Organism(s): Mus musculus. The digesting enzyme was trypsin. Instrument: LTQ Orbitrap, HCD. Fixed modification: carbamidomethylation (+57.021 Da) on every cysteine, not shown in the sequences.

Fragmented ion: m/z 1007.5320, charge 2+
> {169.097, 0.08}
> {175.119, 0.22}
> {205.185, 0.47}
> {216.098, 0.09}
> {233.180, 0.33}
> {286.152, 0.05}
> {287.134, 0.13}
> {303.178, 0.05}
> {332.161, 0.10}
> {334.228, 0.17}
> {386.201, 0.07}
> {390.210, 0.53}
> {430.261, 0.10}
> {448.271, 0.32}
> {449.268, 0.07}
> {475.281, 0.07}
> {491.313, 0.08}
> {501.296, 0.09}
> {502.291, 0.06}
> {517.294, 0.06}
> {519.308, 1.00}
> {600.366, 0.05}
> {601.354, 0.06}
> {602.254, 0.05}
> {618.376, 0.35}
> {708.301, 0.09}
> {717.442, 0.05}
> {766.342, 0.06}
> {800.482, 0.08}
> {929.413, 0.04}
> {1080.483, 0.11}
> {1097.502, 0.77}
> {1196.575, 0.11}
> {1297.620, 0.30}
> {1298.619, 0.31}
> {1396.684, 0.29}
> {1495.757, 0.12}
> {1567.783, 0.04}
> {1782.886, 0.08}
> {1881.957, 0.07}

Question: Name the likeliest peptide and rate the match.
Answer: (me2+4)-TVTNAVVTVPAYFNDSQR [very likely, 90%]

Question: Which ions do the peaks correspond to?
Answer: int. PA (169.10), y1 (175.12), a2 (205.19), int. TN (216.10), b2 (233.18), y2-NH3 (286.15), int. TNA (287.13), y2 (303.18), int. PAY (332.16), b3 (334.23), int. VTNA (386.20), y3 (390.21), b4-H2O (430.26), b4 (448.27), a5 (491.31), b5-H2O (501.30), b5 (519.31), b6-H2O (600.37), b6-NH3 (601.35), y5-NH3 (602.25), b6 (618.38), int. PAYFND (708.30), b7 (717.44), y6 (766.34), b8-H2O (800.48), y7 (929.41), y9-NH3 (1080.48), y9 (1097.50), y10 (1196.58), y11 (1297.62), y11 M+1 (1298.62), y12 (1396.68), y13 (1495.76)

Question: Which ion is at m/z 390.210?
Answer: The ion observed at m/z 390.210 is y3. It represents the last 3 residues (SQR), charge 1+.

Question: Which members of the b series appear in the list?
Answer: b2, b3, b4, b5, b6 and b7.